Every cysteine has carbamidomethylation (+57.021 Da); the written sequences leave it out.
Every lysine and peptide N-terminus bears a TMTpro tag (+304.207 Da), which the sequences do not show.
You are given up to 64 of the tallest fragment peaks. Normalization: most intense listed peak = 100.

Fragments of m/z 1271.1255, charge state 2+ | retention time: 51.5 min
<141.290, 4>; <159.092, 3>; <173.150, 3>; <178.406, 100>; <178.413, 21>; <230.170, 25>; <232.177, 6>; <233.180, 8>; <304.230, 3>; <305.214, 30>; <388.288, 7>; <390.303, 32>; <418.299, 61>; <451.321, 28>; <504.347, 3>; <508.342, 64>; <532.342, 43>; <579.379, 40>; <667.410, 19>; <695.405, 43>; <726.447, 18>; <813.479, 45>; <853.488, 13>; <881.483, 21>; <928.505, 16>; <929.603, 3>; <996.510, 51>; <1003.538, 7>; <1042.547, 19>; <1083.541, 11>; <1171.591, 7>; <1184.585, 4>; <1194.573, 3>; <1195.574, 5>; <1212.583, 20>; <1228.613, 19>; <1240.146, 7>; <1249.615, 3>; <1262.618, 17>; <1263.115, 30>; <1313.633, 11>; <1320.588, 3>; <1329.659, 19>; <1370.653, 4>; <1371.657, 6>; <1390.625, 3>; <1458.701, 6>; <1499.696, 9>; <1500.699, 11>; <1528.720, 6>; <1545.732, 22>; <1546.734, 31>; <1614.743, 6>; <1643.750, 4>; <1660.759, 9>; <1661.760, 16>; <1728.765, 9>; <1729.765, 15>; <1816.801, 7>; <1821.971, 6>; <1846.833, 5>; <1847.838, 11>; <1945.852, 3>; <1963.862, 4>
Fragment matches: [(159.092, "Imm-W"), (305.214, "cleaved tag"), (390.303, "a1"), (418.299, "b1"), (451.321, "y1"), (504.347, "a2"), (508.342, "y2"), (532.342, "b2"), (579.379, "y3"), (667.410, "a3"), (695.405, "b3"), (726.447, "y4"), (813.479, "y5"), (853.488, "a4"), (881.483, "b4"), (928.505, "y6"), (996.510, "b5"), (1042.547, "y7"), (1083.541, "b6"), (1171.591, "y8"), (1184.585, "a7"), (1194.573, "b7-H2O"), (1195.574, "b7-H2O M+1"), (1212.583, "b7"), (1228.613, "y9"), (1262.618, "prec-NH3^2+"), (1263.115, "prec-NH3^2+ M+1"), (1313.633, "b8"), (1329.659, "y10"), (1370.653, "b9"), (1371.657, "b9 M+1"), (1458.701, "y11"), (1499.696, "b10"), (1500.699, "b10 M+1"), (1528.720, "y12-NH3"), (1545.732, "y12"), (1546.734, "y12 M+1"), (1660.759, "y13"), (1661.760, "y13 M+1"), (1728.765, "b12"), (1729.765, "b12 M+1"), (1846.833, "y14"), (1945.852, "b14-NH3")]
Suggested sequence: INYWDSETGENDSFAGK, 99%
PTMs: only the fixed ones
Formula: C100[13C]14H167N23[15N]4O38
Precursor mass error: +1.9 ppm
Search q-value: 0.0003
Species: Homo sapiens
Termini: one end was not made by the enzyme

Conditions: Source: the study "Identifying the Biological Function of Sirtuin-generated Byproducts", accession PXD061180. The origin of the sample is Homo sapiens. Sample conditions: strain: HCT116; material: cell lysate; extract: soluble fraction after 48-58 °C heat gradient; multiplexed treatments: water control, O-acetyl-ADP-ribose, ADP-ribose, nicotinamide, NAD, AMP (1 mM each). The peptides come from proteins digested with trypsin. The spectra come from Orbitrap Fusion Lumos, and fragmentation was by HCD.